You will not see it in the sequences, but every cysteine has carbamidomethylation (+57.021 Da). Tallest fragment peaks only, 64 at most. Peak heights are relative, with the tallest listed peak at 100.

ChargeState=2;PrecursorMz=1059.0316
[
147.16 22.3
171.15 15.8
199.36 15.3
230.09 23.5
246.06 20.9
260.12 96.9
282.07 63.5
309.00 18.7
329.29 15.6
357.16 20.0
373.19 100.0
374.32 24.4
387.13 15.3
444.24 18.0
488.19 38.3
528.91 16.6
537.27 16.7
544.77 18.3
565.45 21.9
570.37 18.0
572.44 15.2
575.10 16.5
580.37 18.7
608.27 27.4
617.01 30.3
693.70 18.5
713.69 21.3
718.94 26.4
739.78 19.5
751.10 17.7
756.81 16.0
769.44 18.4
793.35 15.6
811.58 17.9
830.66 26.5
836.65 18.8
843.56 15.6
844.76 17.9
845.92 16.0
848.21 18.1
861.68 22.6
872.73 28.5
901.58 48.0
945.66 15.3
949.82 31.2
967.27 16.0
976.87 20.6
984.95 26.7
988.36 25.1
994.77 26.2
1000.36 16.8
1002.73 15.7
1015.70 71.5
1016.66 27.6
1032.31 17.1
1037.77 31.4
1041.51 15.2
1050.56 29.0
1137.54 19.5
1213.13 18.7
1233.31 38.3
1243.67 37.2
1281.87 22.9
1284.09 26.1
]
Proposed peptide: VCIVDSAEDLNANSANALLK
Estimated probability: 90%
Mods: only the fixed ones | Monoisotopic mass: 2116.0470 Da | Mass error: +0.8 ppm | Explained intensity: 27% | Backbone bonds with an ion: 5 of 19 | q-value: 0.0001 | Precursor neutral mass: 2116.049 Da
Annotated peaks: 373.19 (y3 or b3), 260.12 (b2 or y2), 1015.70 (y10), 901.58 (y9), 1243.67 (y12), 1016.66 (y10 isotope), 830.66 (y8), 147.16 (y1), 444.24 (y4 or a4)

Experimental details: The sample was sourced from Methylorubrum extorquens PA1. Experimental condition: strain: PA1; material: bacterial cells; setting: in planta (Arabidopsis thaliana phyllosphere). Cleaved with trypsin. MS2 spectra: HCD, acquired on Orbitrap Fusion. Fragment masses are of low resolution, good to about 0.5 m/z.